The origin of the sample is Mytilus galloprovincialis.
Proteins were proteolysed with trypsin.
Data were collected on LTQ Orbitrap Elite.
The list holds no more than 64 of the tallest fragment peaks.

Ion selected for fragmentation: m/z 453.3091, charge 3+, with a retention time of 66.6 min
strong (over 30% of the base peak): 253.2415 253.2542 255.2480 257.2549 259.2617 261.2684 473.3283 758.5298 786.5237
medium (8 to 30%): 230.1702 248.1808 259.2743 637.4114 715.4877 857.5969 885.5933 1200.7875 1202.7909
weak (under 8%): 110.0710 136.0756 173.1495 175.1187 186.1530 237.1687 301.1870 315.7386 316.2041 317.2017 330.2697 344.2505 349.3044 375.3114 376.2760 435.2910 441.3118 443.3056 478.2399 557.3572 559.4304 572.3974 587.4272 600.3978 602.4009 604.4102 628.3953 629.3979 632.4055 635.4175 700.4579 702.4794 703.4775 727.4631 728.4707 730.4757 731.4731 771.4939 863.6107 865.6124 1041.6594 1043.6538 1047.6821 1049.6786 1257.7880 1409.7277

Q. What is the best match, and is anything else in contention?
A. {"[TMT6plex]-K[TMT6plex]AGAVPK[TMT6plex]": "90%"}

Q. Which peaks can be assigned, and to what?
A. 376.2760 y1+ | 473.3283 y2+ | 237.1687 y2++ | 572.3974 y3+ | 700.4579 y5+ | 771.4939 y6+ | 587.4272 b1+ | 715.4877 b3+ | 786.5237 b4+ | 885.5933 b5+ | 559.4304 a1+ | 758.5298 a4+ | 857.5969 a5+ | 230.1702 whole tag

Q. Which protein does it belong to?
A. Large ribosomal subunit protein eL34 (MGAL_10B086168, A0A8B6DFH3), residues 60 to 66.

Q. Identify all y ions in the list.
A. y1, y2, y3, y5 and y6.

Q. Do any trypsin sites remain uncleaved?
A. n = 1; after K1.